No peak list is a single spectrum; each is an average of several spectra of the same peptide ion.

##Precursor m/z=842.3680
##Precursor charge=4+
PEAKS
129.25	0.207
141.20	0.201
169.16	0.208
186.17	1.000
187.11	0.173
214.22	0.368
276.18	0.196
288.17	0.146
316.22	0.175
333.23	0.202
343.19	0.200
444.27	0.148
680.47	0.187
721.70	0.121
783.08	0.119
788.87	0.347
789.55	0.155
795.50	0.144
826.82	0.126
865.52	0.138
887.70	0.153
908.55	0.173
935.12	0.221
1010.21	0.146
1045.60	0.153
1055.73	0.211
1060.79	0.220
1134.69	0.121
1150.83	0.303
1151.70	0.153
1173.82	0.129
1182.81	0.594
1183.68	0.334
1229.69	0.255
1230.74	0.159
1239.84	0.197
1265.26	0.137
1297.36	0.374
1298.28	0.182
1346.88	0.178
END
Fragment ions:
y5: 680.47
y6: 795.50
y7: 908.55
y8: 1045.60
y10: 1229.69
y14++: 887.70
y16++: 1010.21
y19++: 1182.81
y20++: 1239.84
y20+++: 826.82
y21++: 1297.36
y22++: 1346.88
b2: 214.22
b3: 343.19
y19-H2O++: 1173.82
a2: 186.17
y17++ or b18-H2O++: 1060.79
y10 isotope: 1230.74
Peptide candidates: {"NVEGFQVDNPFTNMHEMM(ox)PSHLDFEEQK": "toss-up, 45%", "NVEGFQVDNPFTNMHEM(ox)MPSHLDFEEQK": "toss-up, 45%", "NVEGFQVDNPFTNM(ox)HEMMPSHLDFEEQK": "long shot, 10%"}

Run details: The sample originates from Zea mays. The data were collected using HCD fragmentation. Fragments were measured at unit resolution, so match them within 0.5 m/z.